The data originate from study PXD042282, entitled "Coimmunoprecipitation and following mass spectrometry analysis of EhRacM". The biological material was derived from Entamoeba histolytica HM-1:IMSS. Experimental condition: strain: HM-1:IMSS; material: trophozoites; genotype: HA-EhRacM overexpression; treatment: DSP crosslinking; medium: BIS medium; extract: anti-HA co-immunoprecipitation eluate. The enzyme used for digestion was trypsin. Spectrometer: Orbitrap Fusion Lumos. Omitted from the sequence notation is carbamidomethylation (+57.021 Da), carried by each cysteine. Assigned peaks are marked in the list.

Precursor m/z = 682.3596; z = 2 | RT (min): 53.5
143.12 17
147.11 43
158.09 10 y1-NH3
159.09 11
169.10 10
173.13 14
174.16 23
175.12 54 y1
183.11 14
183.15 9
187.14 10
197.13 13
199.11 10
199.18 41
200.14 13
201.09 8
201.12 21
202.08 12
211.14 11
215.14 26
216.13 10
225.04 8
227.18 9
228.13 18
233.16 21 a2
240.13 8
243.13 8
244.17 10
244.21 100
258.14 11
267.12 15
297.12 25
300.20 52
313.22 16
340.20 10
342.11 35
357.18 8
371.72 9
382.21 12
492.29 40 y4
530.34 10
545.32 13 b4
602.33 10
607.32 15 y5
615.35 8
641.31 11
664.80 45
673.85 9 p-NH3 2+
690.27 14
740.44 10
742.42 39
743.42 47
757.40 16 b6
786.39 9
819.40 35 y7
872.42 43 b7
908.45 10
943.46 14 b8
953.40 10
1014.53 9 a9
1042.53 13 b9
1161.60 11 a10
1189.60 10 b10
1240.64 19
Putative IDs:
1. LFQRPDDAVFR | almost certain, 99%
Molecular formula: C62H94N18O17
Monoisotopic mass: 1362.7044 Da
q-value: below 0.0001
Stretches of unproven order: L1-R4, P5-D6